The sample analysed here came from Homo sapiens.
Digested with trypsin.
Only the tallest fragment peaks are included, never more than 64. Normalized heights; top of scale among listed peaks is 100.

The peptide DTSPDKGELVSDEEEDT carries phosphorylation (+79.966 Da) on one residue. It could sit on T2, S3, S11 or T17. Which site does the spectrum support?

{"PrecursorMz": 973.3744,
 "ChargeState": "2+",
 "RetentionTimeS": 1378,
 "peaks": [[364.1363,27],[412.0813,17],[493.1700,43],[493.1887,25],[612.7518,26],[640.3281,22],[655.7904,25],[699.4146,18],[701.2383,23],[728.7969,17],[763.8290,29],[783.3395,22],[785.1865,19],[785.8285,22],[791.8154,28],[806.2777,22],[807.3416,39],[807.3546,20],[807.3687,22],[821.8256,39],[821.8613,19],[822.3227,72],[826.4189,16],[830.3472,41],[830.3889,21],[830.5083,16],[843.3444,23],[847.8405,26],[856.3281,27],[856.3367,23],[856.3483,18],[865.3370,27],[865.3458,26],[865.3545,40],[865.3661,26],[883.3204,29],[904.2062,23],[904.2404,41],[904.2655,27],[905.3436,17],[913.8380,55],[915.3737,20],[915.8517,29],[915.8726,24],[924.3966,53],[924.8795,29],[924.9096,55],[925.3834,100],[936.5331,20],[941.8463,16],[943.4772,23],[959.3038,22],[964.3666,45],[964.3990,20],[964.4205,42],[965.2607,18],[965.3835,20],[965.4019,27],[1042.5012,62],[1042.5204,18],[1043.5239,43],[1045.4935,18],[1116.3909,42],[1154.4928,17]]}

With the modification at S11, the peptide reads DTSPDKGELVS(+79.97)DEEEDT. S11, not T17, is consistent with y_4 at 493.1700, b_14²⁺ at 791.8154 and b_16²⁺ at 913.8380. A modification at S11 accounts for b_8 at 830.3472, b_10 at 1042.5012 and y_9 at 1116.3909, whereas one at S3 does not. Placement on S11 fits b_8 at 830.3472, b_10 at 1042.5012 and y_9 at 1116.3909; placement on T2 does not.

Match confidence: high, 99%
What each peak is: 364.1363 y_3, 493.1700 y_4, 904.2404 y_7, 1116.3909 y_9, 821.8256 y_14²⁺, 865.3370 y_15²⁺, 915.8517 y_16²⁺, 830.3472 b_8, 1042.5012 b_10, 791.8154 b_14²⁺, 856.3367 b_15²⁺, 913.8380 b_16²⁺, 806.2777 y_7-H3PO4, 905.3436 y_8-H3PO4, 807.3416 b_15-H3PO4²⁺, 924.3966 precursor-H3PO4²⁺, 964.3666 precursor-H2O²⁺, 640.3281 int PDKGEL, 822.3227 y_14²⁺ 13C